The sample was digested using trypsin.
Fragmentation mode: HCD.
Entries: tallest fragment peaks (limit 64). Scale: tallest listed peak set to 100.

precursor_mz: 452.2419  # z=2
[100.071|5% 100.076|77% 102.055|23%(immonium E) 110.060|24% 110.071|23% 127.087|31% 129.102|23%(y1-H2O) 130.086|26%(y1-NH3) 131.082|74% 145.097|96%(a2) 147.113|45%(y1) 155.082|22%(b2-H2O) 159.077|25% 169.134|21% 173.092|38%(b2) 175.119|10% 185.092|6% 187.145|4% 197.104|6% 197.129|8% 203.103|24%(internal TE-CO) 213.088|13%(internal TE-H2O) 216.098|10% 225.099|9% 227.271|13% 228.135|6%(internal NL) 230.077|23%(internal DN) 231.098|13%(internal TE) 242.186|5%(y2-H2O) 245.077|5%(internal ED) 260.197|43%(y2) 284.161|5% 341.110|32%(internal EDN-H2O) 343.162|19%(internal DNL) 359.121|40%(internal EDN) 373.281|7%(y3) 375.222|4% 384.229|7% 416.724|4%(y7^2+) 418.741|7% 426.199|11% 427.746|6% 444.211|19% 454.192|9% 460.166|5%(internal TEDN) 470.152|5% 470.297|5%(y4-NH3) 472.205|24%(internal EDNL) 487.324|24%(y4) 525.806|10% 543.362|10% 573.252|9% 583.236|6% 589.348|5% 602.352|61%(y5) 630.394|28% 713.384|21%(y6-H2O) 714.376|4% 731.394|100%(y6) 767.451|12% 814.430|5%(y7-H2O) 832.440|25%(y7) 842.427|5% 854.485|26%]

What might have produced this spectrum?
  ATEDNLLK [high, 99%]

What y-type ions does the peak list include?
y1, y2, y3, y4, y5, y6 and y7.